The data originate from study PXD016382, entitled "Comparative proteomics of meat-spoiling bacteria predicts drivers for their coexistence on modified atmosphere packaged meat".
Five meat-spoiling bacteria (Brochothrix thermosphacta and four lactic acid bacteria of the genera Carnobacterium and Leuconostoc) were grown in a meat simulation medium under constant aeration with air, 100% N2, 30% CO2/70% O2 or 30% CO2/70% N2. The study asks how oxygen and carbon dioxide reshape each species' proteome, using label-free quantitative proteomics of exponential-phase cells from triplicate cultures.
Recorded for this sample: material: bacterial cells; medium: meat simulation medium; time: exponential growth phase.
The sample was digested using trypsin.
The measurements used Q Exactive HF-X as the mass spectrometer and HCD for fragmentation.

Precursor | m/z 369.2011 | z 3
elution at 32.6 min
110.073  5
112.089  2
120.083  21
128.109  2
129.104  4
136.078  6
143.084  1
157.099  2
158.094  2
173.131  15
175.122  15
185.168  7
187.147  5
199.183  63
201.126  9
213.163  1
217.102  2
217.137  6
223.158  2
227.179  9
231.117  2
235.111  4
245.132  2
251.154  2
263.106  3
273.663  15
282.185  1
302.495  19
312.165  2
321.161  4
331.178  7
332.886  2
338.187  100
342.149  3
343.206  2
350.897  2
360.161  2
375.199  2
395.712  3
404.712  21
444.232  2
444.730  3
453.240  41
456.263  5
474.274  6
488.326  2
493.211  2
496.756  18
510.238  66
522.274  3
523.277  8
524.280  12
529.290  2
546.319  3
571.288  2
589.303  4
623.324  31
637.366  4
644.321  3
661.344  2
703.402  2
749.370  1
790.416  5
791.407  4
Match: ISPFDSAGRR (99%)
Modifications: none
Calculated monoisotopic mass: 1104.5676 Da
Mass error: +12.5 ppm
Cleavages seen: 6 of 9
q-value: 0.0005
Assignments: 112.089: imm(R-NH3) | 120.083: imm(F) | 158.094: y1-NH3 | 173.131: a2 | 175.122: y1 | 201.126: b2 | 273.663: y5²⁺ | 302.495: y8³⁺ | 331.178: y6²⁺ | 360.161: internal PFD | 404.712: y7²⁺ | 444.232: y8-H2O²⁺ | 444.730: y8-NH3²⁺ | 453.240: y8²⁺ | 496.756: y9²⁺ | 529.290: y5-NH3 | 546.319: y5 | 644.321: y6-NH3 | 661.344: y6